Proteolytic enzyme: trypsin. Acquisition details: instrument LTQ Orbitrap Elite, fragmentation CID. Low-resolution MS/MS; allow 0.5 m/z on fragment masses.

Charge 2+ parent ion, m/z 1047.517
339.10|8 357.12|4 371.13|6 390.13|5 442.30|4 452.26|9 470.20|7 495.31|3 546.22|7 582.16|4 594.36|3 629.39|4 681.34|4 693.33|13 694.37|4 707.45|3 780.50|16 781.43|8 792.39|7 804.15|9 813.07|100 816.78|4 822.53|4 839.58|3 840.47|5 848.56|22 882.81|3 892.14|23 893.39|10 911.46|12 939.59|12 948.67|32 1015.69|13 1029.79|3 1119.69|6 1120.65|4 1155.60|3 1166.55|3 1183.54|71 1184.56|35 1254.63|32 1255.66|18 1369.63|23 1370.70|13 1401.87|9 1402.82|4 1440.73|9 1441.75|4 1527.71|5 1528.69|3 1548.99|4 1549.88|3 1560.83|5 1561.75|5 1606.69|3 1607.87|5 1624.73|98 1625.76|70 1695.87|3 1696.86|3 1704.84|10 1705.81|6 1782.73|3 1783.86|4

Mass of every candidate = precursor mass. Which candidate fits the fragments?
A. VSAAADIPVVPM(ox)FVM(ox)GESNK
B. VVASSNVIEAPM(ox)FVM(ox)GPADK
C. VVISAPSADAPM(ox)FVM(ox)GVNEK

C, sequence VVISAPSADAPM(ox)FVM(ox)GVNEK.

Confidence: secure, 98%
Fragment matches: [(390.13, "y3"), (442.30, "a5"), (452.26, "b5-H2O"), (470.20, "b5"), (546.22, "y5"), (693.33, "y6"), (694.37, "y6 13C"), (707.45, "b8-H2O"), (792.39, "y7"), (804.15, "y15-H2O++"), (813.07, "y15++"), (822.53, "b9-H2O"), (840.47, "b9"), (848.56, "y16++"), (892.14, "y17++"), (911.46, "b10"), (939.59, "y8 or y18-H2O++"), (948.67, "y18++"), (1155.60, "b12"), (1166.55, "y10-NH3"), (1183.54, "y10"), (1184.56, "y10 13C"), (1254.63, "y11"), (1255.66, "y11 13C"), (1369.63, "y12"), (1370.70, "y12 13C"), (1401.87, "b14"), (1402.82, "b14 13C"), (1440.73, "y13"), (1441.75, "y13 13C"), (1527.71, "y14"), (1528.69, "y14 13C"), (1606.69, "y15-H2O"), (1624.73, "y15"), (1625.76, "y15 13C"), (1695.87, "y16"), (1696.86, "y16 13C"), (1704.84, "b17"), (1705.81, "b17 13C"), (1782.73, "y17"), (1783.86, "y17 13C")]